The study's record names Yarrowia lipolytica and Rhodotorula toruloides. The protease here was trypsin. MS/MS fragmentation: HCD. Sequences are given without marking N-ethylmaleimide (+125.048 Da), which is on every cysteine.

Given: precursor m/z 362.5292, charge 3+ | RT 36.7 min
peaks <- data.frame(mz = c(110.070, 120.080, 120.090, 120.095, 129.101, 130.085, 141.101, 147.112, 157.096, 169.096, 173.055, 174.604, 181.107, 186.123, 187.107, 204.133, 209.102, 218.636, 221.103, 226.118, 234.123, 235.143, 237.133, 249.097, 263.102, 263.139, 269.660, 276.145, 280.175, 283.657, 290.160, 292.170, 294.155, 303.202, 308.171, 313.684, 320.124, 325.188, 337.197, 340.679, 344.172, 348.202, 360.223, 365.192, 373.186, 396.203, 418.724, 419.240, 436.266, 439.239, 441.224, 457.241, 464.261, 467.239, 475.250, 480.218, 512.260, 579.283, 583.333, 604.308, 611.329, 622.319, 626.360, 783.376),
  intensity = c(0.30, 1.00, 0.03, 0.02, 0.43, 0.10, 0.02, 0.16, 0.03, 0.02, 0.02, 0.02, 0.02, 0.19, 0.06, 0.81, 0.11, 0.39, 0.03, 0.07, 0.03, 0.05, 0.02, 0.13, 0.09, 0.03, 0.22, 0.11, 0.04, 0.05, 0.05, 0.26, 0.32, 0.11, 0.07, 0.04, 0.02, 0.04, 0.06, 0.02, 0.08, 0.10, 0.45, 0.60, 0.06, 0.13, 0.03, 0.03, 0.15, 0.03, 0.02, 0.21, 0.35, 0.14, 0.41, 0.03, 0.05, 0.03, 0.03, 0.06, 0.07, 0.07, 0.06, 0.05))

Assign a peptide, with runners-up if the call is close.
GVHAVFDGVGK
Confidence: near certain

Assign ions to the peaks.
- 110.070: immonium H
- 120.080: immonium F
- 129.101: a2
- 130.085: y1-NH3
- 147.112: y1
- 157.096: b2
- 173.055: int(DG)
- 181.107: int(HA-CO)
- 186.123: y2-H2O
- 187.107: y2-NH3
- 204.133: y2
- 209.102: int(HA)
- 237.133: int(VH)
- 263.102: int(FD)
- 276.145: b3-H2O
- 294.155: b3
- 303.202: y3
- 308.171: int(VHA)
- 320.124: int(FDG)
- 337.197: a4
- 360.223: y4
- 365.192: b4
- 436.266: a5
- 457.241: y5-H2O
- 464.261: b5
- 475.250: y5
- 583.333: a6
- 604.308: y6-H2O
- 611.329: b6
- 622.319: y6
- 783.376: b8

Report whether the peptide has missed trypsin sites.
No missed sites.

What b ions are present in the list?
b2, b3, b4, b5, b6 and b8.

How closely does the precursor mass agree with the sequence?
That is an error of -0.7 ppm, since the calculated m/z is 362.5295.